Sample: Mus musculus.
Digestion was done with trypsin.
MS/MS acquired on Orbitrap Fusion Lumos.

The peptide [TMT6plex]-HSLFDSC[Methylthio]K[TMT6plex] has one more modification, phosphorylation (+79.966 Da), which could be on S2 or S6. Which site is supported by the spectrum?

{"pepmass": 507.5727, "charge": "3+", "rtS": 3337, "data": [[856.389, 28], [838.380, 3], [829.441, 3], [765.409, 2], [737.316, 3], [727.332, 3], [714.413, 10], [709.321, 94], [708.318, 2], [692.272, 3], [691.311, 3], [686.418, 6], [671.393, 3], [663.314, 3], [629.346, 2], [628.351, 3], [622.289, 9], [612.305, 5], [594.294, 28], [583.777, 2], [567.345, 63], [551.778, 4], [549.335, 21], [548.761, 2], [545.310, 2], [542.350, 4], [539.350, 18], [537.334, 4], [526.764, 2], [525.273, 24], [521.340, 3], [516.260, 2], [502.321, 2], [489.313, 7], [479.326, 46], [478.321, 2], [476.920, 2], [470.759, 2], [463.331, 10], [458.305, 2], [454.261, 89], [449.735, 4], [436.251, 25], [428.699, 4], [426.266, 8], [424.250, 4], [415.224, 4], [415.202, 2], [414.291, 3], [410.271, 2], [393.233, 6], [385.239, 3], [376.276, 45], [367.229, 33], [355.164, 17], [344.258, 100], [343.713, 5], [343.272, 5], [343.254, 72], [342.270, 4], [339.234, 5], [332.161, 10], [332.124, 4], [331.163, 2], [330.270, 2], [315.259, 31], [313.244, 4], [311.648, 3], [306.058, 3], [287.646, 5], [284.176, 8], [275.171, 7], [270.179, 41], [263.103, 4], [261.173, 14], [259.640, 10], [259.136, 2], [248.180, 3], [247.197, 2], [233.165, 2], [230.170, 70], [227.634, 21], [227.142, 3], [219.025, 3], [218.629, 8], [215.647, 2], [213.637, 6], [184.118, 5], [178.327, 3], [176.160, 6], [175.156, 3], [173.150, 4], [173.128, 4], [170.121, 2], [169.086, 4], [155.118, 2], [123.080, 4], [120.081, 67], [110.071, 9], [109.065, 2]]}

There is a fit between b2++ at 227.634, b2 at 454.261 and b3 at 567.345 and S6, and none between b2++ at 227.634, b2 at 454.261 and b3 at 567.345 and S2. The site is S6, that is, [TMT6plex]-HSLFDS[Phospho]C[Methylthio]K[TMT6plex].

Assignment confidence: 99%
Peak labels: imm H at 110.071; imm F at 120.081; b1++ at 184.118; b2-H2O++ at 218.629; b2++ at 227.634; whole tag at 230.170; int. FD at 263.103; b3-H2O++ at 275.171; b3++ at 284.176; a1 at 339.234; y4-H3PO4++ at 355.164; b1 at 367.229; y1 at 376.276; b5++ at 415.224; a2 at 426.266; y5-H3PO4++ at 428.699; b2-H2O at 436.251; b6-H3PO4++ at 449.735; b2 at 454.261; y2 at 525.273; a3 at 539.350; b3-H2O at 549.335; b3 at 567.345; y3-H3PO4 at 594.294; a4 at 686.418; y3 at 692.272; y4-H3PO4 at 709.321; b4 at 714.413; b5 at 829.441; y5-H3PO4 at 856.389